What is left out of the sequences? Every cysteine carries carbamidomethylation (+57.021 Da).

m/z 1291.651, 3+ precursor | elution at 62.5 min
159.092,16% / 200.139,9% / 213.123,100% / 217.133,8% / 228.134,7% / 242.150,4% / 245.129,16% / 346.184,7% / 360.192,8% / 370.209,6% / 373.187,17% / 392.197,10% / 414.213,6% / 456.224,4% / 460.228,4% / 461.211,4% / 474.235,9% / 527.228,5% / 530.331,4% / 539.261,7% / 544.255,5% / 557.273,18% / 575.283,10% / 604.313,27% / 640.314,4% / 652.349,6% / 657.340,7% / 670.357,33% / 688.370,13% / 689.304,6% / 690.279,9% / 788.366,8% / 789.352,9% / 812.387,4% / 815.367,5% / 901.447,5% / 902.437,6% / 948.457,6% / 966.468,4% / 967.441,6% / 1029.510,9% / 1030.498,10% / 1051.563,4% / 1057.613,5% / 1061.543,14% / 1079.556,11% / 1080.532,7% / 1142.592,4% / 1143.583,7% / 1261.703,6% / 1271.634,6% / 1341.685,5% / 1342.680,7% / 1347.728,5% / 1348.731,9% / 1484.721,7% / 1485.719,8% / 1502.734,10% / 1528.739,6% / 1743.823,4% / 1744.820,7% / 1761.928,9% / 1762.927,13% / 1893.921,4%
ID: QNAMVLPQW[Oxidation]NANANAILYVTDGEAQIQIVNDNGNR selected as M+2
Posterior probability: 60%
Also possible: QNAMVLP[Oxidation]QWNANANAILYVTDGEAQIQIVNDNGNR selected as M+2 [30%]
Positional isomers that this scan does not fully resolve.
Neutral mass: 3871.931 Da (M+2 peak)
Fragment assignments (top candidate):
imm. W 159.092
y9 1029.510
y7 788.366
y21-17^2 1143.583
b6 657.340
y12+i 1342.680
y16+i 1744.820
y3 346.184
y6 689.304
y8 901.447
b5 544.255
y12 1341.685
b5-17 527.228
y10 1142.592
b6-17 640.314
y4 460.228
y16 1743.823

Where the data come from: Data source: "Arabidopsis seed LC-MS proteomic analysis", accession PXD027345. organism=Arabidopsis thaliana. Digestion enzyme: trypsin. The instrument was Q Exactive HF, and the fragmentation method was HCD.